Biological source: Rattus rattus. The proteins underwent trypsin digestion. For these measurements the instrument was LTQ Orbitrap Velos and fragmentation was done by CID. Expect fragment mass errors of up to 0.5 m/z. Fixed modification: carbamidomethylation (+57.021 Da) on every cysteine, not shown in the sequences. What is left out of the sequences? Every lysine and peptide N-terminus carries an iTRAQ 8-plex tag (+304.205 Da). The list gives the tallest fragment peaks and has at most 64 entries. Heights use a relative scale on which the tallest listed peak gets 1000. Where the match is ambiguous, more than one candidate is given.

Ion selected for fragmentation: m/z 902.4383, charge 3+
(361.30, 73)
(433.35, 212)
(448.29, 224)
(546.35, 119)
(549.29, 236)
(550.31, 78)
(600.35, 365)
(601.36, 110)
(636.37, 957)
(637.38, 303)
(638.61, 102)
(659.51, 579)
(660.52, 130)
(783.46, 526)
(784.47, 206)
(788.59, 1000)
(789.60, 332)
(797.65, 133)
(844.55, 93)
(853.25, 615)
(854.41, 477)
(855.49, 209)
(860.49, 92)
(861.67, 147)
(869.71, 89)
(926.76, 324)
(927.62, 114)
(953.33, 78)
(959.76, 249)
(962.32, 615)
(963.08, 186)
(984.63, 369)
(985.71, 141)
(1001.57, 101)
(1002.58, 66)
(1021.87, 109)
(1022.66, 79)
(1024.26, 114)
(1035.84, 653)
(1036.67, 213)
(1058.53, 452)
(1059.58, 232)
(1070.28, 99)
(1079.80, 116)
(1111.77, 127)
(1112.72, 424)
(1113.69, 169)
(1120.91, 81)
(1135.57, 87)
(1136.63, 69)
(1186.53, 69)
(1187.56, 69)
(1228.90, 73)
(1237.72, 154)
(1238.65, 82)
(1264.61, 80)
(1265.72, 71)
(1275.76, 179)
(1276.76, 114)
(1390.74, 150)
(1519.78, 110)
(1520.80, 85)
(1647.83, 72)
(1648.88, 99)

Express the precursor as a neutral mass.
2704.293 Da, i.e. (m/z − 1.00728) × 3.

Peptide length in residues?
It has 21 residues.

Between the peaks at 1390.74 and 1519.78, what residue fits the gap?
Spacing 129.04 -> glutamate (E), residue mass 129.04.

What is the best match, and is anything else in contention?
1. QLIEPVQYDEQGM(ox)AFSTSEGR (prob. 0.99)

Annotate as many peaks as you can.
b4 at 788.59; y6 at 636.37; b15^2+ at 1035.84; b14^2+ at 962.32; b12^2+ at 853.25; b3 at 659.51; y7 at 783.46; y10 at 1058.53; b7 at 1112.72; b6 at 984.63; b4 isotope at 789.60; b13^2+ at 926.76; y6 isotope at 637.38; y17^2+ at 959.76; y5 at 549.29; y10 isotope at 1059.58; y4 at 448.29; b1 at 433.35; y7 isotope at 784.47; b8 at 1275.76; b7 isotope at 1113.69; b19^2+ at 1237.72; b9 at 1390.74; y15^2+ at 861.67; b6 isotope at 985.71; y14^2+ at 797.65; b3 isotope at 660.52; b2 at 546.35; y18^2+ at 1024.26; b8 isotope at 1276.76; b10 at 1519.78; y9 at 1001.57; b16-18^2+ at 1070.28; b10 isotope at 1520.80; b14-18^2+ at 953.33; y5 isotope at 550.31; b19-18^2+ at 1228.90; y3 at 361.30; b11 at 1647.83; y11 at 1186.53; y9 isotope at 1002.58

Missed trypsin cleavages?
No, none.